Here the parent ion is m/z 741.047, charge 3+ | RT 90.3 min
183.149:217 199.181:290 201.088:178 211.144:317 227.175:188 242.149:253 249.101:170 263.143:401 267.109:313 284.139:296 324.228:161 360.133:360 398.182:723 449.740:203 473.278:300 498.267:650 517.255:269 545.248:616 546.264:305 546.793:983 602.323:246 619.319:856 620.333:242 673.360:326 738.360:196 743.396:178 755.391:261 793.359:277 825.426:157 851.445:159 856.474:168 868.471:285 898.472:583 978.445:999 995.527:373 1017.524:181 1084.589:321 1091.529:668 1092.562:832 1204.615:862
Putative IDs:
  HEPVGVC[+71.0371]GQIIPWNFPLLM (prob. 0.90)
Elemental formula: C104H157N25O25S2
Matched intensity: 48%
Protein match: Aldehyde dehydrogenase, mitochondrial (ALDH2, P20000)
Residues: 176-194
Peptide ends: one end was not made by the enzyme
Order not fixed by the main ion series: H1-E2, P3-V6, G8-Q9, P12-F15, P16-L17, L18-M19
Annotation:
263.143: y2
473.278: y4
1017.524: y8
267.109: b2
619.319: b6
793.359: b7
978.445: b9
1091.529: b10
546.264: b10++
1204.615: b11
249.101: b2-H2O
324.228: IIP internal
360.133: C[+71.0371]GQ internal
398.182: PWN internal
545.248: PWNF internal
755.391: PWNFPL internal

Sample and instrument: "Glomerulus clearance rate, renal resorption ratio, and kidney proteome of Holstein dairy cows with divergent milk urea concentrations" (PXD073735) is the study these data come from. Sample from Bos taurus. Recorded for this sample: strain: German Holstein; material: kidney cortex and medulla; medium: total mixed ration, 15% crude protein. The proteins were cleaved with trypsin. Instrument | Q Exactive HF.